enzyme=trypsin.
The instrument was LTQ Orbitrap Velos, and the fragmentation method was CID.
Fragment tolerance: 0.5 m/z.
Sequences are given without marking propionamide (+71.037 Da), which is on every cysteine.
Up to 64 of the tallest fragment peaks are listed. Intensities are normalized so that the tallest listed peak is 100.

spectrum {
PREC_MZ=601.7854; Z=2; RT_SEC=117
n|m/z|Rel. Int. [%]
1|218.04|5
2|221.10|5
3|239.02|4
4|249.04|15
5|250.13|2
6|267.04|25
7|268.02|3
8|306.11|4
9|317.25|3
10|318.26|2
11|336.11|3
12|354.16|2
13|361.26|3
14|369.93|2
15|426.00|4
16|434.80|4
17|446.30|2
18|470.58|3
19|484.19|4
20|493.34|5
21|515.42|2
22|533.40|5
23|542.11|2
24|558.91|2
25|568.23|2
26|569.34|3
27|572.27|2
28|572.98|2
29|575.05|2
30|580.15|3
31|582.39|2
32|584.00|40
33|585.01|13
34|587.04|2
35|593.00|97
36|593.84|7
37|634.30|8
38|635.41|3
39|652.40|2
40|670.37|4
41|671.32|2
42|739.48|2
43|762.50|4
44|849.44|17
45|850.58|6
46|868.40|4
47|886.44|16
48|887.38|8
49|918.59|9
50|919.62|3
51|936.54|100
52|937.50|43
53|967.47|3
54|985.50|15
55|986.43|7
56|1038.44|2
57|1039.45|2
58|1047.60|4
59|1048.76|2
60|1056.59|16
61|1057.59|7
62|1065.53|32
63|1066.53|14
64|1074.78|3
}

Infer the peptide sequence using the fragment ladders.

Precursor m/z = 601.7854, charge = 2+, neutral mass = 1201.556 Da.

Start at 19.018 (water plus a proton) and follow the y series from the C-terminus:
y2 218.04: +199.02 = possibly A + K/Q
y3 317.25: +99.21 = V
y4 446.30: +129.05 = E
y6 634.30: +188.00 = possibly G + M, or S + T
y7 762.50: +128.20 = K/Q
y8 849.44: +86.94 = S
y9 936.54: +87.10 = S
y10 1065.53: +128.99 = E
Mass difference, last y ion to MH+: 137.03 = H

In the b series, reading runs from the N-terminus and begins at a proton (1.007):
b2 267.04: +266.03 = possibly E + H
b? 569.34: +302.30 = possibly C(+71.04) + K/Q
b? 670.37: +101.03 = T
b? 886.44: +216.07 = possibly D + T, or E + S
b? 985.50: +99.06 = V
b? 1056.59: +71.09 = A
From the last b ion to the whole peptide (MH+ - H2O): 127.96 = K/Q

Joining the ladders at b 670.37 and y 446.30: 86.90 = S

Assigned peptide HESSQTSEVAK, theoretical mass 1201.557 Da. Telling K from Q takes more than these masses.

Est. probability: 99%
Fragment ions: {"y2+": 218.04, "y3+": 317.25, "y4+": 446.30, "y6+": 634.30, "y7+": 762.50, "y8+": 849.44, "y9+": 936.54, "y10+": 1065.53, "b2+": 267.04, "b5+": 569.34, "b6+": 670.37, "b8+": 886.44, "b9+": 985.50, "b10+": 1056.59, "y9-H2O+": 918.59, "y10-H2O+": 1047.60, "b2-H2O+": 249.04, "b3-H2O+": 336.11, "b8-H2O+": 868.40, "b9-H2O+": 967.47, "a2+": 239.02, "parent-H2O++": 593.00, "y6+ isotope": 635.41, "b6+ isotope": 671.32, "y8+ isotope": 850.58, "b8+ isotope": 887.38, "y9+ isotope": 937.50, "b9+ isotope": 986.43, "y10-H2O+ isotope": 1048.76, "b10+ isotope": 1057.59, "y10+ isotope": 1066.53}